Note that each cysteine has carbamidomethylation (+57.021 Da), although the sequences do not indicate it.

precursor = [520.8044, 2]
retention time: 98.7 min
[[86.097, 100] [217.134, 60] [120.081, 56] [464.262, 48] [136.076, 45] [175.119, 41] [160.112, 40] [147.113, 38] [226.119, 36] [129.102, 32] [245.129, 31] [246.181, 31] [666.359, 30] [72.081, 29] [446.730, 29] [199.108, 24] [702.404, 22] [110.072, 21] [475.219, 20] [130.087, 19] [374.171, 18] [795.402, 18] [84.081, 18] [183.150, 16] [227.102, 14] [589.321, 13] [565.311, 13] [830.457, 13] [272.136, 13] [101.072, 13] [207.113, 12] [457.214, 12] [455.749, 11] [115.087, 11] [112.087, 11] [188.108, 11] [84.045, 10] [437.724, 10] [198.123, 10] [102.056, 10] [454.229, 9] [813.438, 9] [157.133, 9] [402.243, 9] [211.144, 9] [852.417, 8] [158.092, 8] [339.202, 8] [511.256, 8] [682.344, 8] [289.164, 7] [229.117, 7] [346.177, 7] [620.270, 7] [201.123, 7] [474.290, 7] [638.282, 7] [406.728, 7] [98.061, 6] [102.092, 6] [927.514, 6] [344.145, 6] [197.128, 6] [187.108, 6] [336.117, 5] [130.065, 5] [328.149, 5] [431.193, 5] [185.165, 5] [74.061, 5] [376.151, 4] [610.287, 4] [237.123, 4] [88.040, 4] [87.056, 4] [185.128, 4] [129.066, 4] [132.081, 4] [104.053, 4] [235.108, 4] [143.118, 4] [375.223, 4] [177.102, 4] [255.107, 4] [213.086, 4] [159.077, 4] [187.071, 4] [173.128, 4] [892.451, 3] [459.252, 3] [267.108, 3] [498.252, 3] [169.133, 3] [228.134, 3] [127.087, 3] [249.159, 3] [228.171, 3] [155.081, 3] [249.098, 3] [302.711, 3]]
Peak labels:
y1 +K	147.113
y2 +V	246.181
y3 +E	375.223
y4 +V	474.290
y5 +D	589.321
y6 +I	702.404
y7 +Q	830.457
y8 +P	927.514
y8 2+	464.262
b2 +LP	211.144
b3 +Q	339.202
y1-H2O	129.102
y1-NH3	130.087
y2-H2O	228.171
y7-NH3	813.438
y7-H2O 2+	406.728
y8-NH3 2+	455.749
a2	183.150
internal DVE	344.145
internal PQID	454.229
internal PQIDVE	682.344
imm(V)	72.081
imm(E-H2O)	84.045
imm(K-NH3)	84.081
imm(L/I)	86.097
imm(D)	88.040
imm(Q)	101.072
imm(E)	102.056
Sequence: LPQIDVEVK
Est. probability: 0.99
Calculated mass: 1039.5914 Da
Mass error: +2.8 ppm
Explained intensity: 38%
Bonds covered: 8 of 8
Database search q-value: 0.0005
Taxon: Caenorhabditis elegans
Observed mass: 1039.594 Da

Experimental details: Species in the dataset: Caenorhabditis elegans and Homo sapiens. Digestion enzyme: trypsin. Spectra were recorded on Q Exactive HF using HCD fragmentation.